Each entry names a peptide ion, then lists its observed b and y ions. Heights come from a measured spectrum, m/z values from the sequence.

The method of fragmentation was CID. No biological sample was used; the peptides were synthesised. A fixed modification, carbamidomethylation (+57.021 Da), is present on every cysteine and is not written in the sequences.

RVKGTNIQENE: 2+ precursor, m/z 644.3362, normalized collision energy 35
256.177 13% <b2>; 262.103 13% <y2>; 384.272 28% <b3>; 385.238 8% <b7^2>; 391.146 9% <y3>; 441.293 26% <b4>;
449.267 8% <b8^2>; 513.788 32% <b9^2>; 516.751 1% <y9^2>; 519.205 18% <y4>; 542.341 13% <b5>; 570.810 100% <b10^2>;
632.289 4% <y5>; 656.384 13% <b6>; 769.468 70% <b7>; 847.379 1% <y7>; 897.526 53% <b8>; 904.401 8% <y8>;
1026.569 46% <b9>; 1032.496 14% <y9>; 1131.564 1% <y10>; 1140.612 2% <b10>

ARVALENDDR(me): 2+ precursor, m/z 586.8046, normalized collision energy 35
189.135 18% <y1>; 228.146 2% <b2>; 304.162 61% <y2>; 327.214 1% <b3>; 398.251 2% <b4>; 511.335 4% <b5>;
533.231 7% <y4>; 551.286 1% <y9^2>; 640.378 8% <b6>; 662.274 3% <y5>; 754.421 1% <b7>; 775.358 4% <y6>;
846.395 6% <y7>; 869.448 100% <b8>; 945.464 8% <y8>; 984.474 28% <b9>

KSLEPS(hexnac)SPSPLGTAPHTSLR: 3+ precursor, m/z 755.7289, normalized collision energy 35
307.174 2% <y5^2>; 355.701 17% <y6^2>; 375.235 3% <y3>; 391.219 19% <y7^2>; 441.743 5% <y8^2>; 458.261 16% <b4>;
470.254 10% <y9^2>; 476.283 9% <y4>; 526.796 2% <y10^2>; 555.314 2% <b5>; 558.775 1% <b9^2>; 575.322 38% <y11^2>;
607.301 2% <b10^2>; 613.342 6% <y5>; 618.838 3% <y12^2>; 663.843 3% <b11^2>; 667.365 14% <y13^2>; 692.354 7% <b12^2>;
710.394 100% <y6>; 742.878 1% <b13^2>; 778.396 4% <b14^2>; 781.432 13% <y7>; 826.923 2% <b15^2>; 845.425 3% <b6>;
855.936 3% <y15^2>; 882.479 14% <y8>; 895.452 11% <b16^2>; 904.463 26% <y16^2>; 932.457 2% <b7>; 939.501 29% <y9>;
945.976 2% <b17^2>; 968.984 19% <y17^2>; 1025.526 3% <y18^2>; 1052.585 3% <y10>; 1069.042 16% <y19^2>; 1116.542 12% <b9>;
1149.637 7% <y11>; 1326.679 3% <b11>; 1333.722 1% <y13>; 1383.700 2% <b12>; 1484.748 2% <b13>; 1555.785 4% <b14>

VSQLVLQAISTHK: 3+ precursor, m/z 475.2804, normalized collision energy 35
187.108 9% <b2>; 315.166 2% <b3>; 328.690 2% <y6^2>; 385.219 2% <y3>; 392.719 2% <y7^2>; 428.250 3% <b4>;
449.261 9% <y8^2>; 498.795 15% <y9^2>; 527.319 3% <b5>; 555.338 23% <y10^2>; 585.336 3% <y5>; 619.367 100% <y11^2>;
656.373 5% <y6>; 662.883 82% <y12^2>; 784.431 1% <y7>

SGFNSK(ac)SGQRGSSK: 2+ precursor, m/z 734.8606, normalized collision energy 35
234.145 13% <y2>; 292.129 8% <b3>; 321.177 5% <y3>; 360.193 2% <y7^2>; 378.198 16% <y4>; 406.172 23% <b4>;
493.204 8% <b5>; 532.278 28% <y10^2>; 534.299 31% <y5>; 546.265 6% <b10^2>; 574.776 6% <b11^2>; 589.300 66% <y11^2>;
618.292 23% <b12^2>; 661.808 7% <b13^2>; 662.358 80% <y6>; 663.310 76% <b6>; 691.345 18% <y13^2>; 719.379 68% <y7>;
750.342 5% <b7>; 806.411 100% <y8>; 807.363 77% <b8>; 935.422 5% <b9>; 976.517 36% <y9>; 1063.549 42% <y10>;
1091.523 22% <b10>; 1148.544 12% <b11>; 1177.592 12% <y11>; 1235.576 30% <b12>; 1322.608 19% <b13>; 1324.660 13% <y12>

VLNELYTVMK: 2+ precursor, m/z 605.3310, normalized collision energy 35
213.160 15% <b2>; 278.153 6% <y2>; 327.203 6% <b3>; 377.222 7% <y3>; 456.245 14% <b4>; 478.269 24% <y4>;
499.255 18% <y8^2>; 555.797 10% <y9^2>; 569.329 19% <b5>; 641.333 50% <y5>; 732.393 11% <b6>; 754.417 32% <y6>;
833.440 3% <b7>; 883.459 20% <y7>; 932.509 3% <b8>; 997.502 100% <y8>; 1063.549 6% <b9>; 1110.586 5% <y9>

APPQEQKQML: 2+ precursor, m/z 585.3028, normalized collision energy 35
169.097 2% <b2>; 263.142 11% <y2>; 266.150 2% <b3>; 324.181 2% <y5^2>; 388.702 4% <y6^2>; 390.206 3% <b7^2>;
391.201 4% <y3>; 394.208 13% <b4>; 454.235 16% <b8^2>; 501.258 98% <y8^2>; 519.296 72% <y4>; 523.251 35% <b5>;
549.784 100% <y9^2>; 647.354 16% <y5>; 651.310 26% <b6>; 776.397 12% <y6>; 779.405 21% <b7>; 904.456 5% <y7>;
907.463 24% <b8>; 1001.508 80% <y8>; 1038.504 2% <b9>

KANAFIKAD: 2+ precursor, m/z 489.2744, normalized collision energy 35
200.139 7% <b2>; 205.082 23% <y2>; 297.168 6% <y5^2>; 314.182 3% <b3>; 323.190 1% <b6^2>; 333.177 36% <y3>;
385.219 6% <b4>; 387.237 5% <b7^2>; 422.756 100% <b8^2>; 446.261 20% <y4>; 532.288 13% <b5>; 593.329 18% <y5>;
645.372 77% <b6>; 664.366 10% <y6>; 773.467 47% <b7>; 778.409 26% <y7>; 849.446 38% <y8>

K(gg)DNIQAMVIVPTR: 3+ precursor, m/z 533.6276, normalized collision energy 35
293.153 5% <b4^2>; 342.724 10% <y6^2>; 357.182 3% <b5^2>; 373.219 58% <y3>; 392.701 10% <b6^2>; 408.244 7% <y7^2>;
443.763 9% <y8^2>; 458.221 36% <b7^2>; 472.288 59% <y4>; 507.792 100% <y9^2>; 564.334 48% <y10^2>; 585.372 98% <y5>;
613.832 44% <b10^2>; 621.355 1% <y11^2>; 678.869 1% <y12^2>; 684.440 26% <y6>; 713.358 7% <b5>; 784.395 9% <b6>;
815.481 5% <y7>; 886.518 2% <y8>; 915.435 11% <b7>; 1014.576 6% <y9>; 1127.661 1% <y10>

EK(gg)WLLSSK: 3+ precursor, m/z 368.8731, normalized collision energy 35
147.113 3% <y1>; 161.092 2% <y3^2>; 186.598 6% <b2^2>; 217.634 31% <y4^2>; 234.145 6% <y2>; 274.176 12% <y5^2>;
279.637 7% <b3^2>; 321.177 89% <y3>; 336.179 25% <b4^2>; 392.721 26% <b5^2>; 434.261 100% <y4>; 436.237 5% <b6^2>;
479.753 6% <b7^2>; 488.285 52% <y7^2>; 547.345 10% <y5>; 558.267 3% <b3>; 671.351 8% <b4>; 733.424 2% <y6>

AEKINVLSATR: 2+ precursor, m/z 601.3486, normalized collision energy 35
201.087 1% <b2>; 276.167 2% <y2>; 329.182 8% <b3>; 347.204 6% <y3>; 428.250 1% <b8^2>; 434.236 28% <y4>;
442.266 42% <b4>; 501.309 96% <y9^2>; 547.320 46% <y5>; 556.309 18% <b5>; 565.830 10% <y10^2>; 646.388 18% <y6>;
655.377 17% <b6>; 760.431 100% <y7>; 768.461 12% <b7>; 855.493 4% <b8>; 873.515 67% <y8>; 926.531 3% <b9>;
1001.610 8% <y9>; 1027.578 2% <b10>

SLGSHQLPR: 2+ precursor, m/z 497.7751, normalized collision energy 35
175.119 19% <y1>; 201.123 13% <b2>; 257.161 6% <y4^2>; 258.145 2% <b3>; 272.172 27% <y2>; 325.690 23% <y5^2>;
345.177 7% <b4>; 362.193 2% <b7^2>; 369.206 18% <y6^2>; 385.256 20% <y3>; 397.717 100% <y7^2>; 410.719 5% <b8^2>;
454.259 29% <y8^2>; 482.236 55% <b5>; 513.314 27% <y4>; 610.294 9% <b6>; 650.373 25% <y5>; 723.378 23% <b7>;
737.405 7% <y6>; 794.427 39% <y7>; 820.431 9% <b8>

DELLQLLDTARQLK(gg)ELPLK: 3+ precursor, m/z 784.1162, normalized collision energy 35
245.077 15% <b2>; 260.197 1% <y2>; 357.250 11% <y3>; 358.161 29% <b3>; 470.334 9% <y4>; 471.245 14% <b4>;
541.832 2% <y8^2>; 599.304 11% <b5>; 619.883 9% <y9^2>; 634.846 4% <b11^2>; 655.401 10% <y10^2>; 698.875 7% <b12^2>;
705.925 19% <y11^2>; 712.388 13% <b6>; 755.417 14% <b13^2>; 763.438 50% <y12^2>; 819.981 47% <y13^2>; 825.472 6% <b7>;
841.514 9% <y6>; 876.523 59% <y14^2>; 940.499 86% <b8>; 941.007 100% <b15^2>; 954.598 5% <y7>; 997.549 88% <b16^2>;
1041.546 4% <b9>; 1046.076 6% <b17^2>; 1053.636 23% <y17^2>; 1082.657 5% <y8>; 1102.618 5% <b18^2>; 1112.583 2% <b10>;
1118.157 2% <y18^2>; 1268.684 1% <b11>; 1396.743 1% <b12>; 1509.827 3% <b13>